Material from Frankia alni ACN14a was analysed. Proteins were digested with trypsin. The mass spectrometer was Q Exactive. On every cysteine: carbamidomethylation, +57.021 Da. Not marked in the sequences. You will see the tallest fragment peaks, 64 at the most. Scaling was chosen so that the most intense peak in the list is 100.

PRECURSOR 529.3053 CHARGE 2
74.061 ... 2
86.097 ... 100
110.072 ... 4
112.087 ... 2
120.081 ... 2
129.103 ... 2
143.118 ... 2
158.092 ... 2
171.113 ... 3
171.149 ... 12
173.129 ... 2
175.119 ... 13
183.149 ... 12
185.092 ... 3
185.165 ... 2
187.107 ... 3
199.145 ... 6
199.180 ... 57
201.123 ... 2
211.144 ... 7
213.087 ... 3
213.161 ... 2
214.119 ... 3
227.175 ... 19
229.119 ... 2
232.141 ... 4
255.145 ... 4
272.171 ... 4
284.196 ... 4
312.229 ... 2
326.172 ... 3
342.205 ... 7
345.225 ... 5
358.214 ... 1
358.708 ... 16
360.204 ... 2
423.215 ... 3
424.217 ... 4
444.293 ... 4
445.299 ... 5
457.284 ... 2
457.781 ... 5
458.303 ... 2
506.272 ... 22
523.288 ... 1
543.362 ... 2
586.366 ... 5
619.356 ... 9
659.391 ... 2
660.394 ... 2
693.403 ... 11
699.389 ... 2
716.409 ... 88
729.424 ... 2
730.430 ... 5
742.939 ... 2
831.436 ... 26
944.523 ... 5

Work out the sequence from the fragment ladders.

The precursor has m/z 529.3053 and charge 2+, which gives a neutral mass of 1056.596 Da.

The y series goes from the C-terminus, and its starting value is water plus a proton (19.018):
y1 175.119: +156.101 = R
y2 272.171: +97.052 = P
y4 506.272: +234.101 = a gap consistent with A + Y, or F + S, or H + P
y5 619.356: +113.084 = L/I
y6 716.409: +97.053 = P
y7 831.436: +115.027 = D
y8 944.523: +113.087 = L/I
Interval from the last y ion to the full peptide (MH+): 113.08 = L/I

b series (read from the N-terminus; start 1.007, a proton):
b2 227.175: +226.168 = perhaps L/I + L/I
b3 342.205: +115.030 = D

That gives LLDPL{234.101}PR; these steps do not settle the rest. Read L as L or I.

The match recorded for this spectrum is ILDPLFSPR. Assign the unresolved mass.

234.101: FS, 234.100 by calculation
Whole peptide: calculated 1056.597 Da, measured 1056.596.

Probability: 99%
Ion assignments:
ion	m/z
y1 +R	175.119
y2 +P	272.171
y4 +FS	506.272
y5 +L	619.356
y6 +P	716.409
y6²⁺	358.708
y7 +D	831.436
y8 +L	944.523
b2 +IL	227.175
b3 +D	342.205
y1-NH3	158.092
y2-NH3	255.145
y6-NH3	699.389
a2	199.180
internal PL-CO	183.149
internal SP	185.092
internal LD-CO	201.123
internal PL	211.144
internal DP	213.087
internal LD	229.119
internal LDP	326.172
internal PLF	358.214
L/I immonium	86.097
R-NH3 immonium	112.087
F immonium	120.081